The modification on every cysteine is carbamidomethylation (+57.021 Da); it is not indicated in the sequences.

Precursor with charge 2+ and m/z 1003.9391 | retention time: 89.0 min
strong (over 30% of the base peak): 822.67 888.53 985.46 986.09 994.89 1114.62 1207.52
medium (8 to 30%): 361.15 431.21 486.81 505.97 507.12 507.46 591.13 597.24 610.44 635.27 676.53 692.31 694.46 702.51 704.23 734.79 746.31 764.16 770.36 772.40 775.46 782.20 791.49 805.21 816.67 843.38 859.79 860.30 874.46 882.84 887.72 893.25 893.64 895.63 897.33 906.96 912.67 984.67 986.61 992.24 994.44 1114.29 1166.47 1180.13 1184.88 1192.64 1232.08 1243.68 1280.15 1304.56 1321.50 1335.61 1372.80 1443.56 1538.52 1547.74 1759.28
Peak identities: y3 = 361.15 | y6 = 704.23 | y7 = 775.46 | y8 = 888.53 | y10 = 1114.62 | y11 = 1243.68 | y12 = 1372.80 | y13 = 1443.56 | b6 = 635.27 | b7 = 764.16 | b8 = 893.25 | b4-18 = 431.21 | b7-18 = 746.31 | parent-18(2+) = 994.89
Call: ADDFDAEEPELAEVDVSR
Estimated confidence: 0.90
Competing matches: none
Mods: none
Chemical formula: C84H127N21O36
Mass error: -5.8 ppm
Share of listed intensity explained: 35%
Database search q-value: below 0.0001
Protein match: Armadillo repeat-containing protein 8 (AB1Y20_017624, A0AB34JKS0)
Neutral mass: 2005.864 Da
Residues the ladder does not order: A1-D5, P9-E10, E13-D15, V16-R18

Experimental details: The sample was prepared from Prymnesium parvum. Proteins were digested with trypsin. Instrument: Orbitrap Fusion (fragmentation by CID). Fragments were measured at unit resolution, so match them within 0.5 m/z.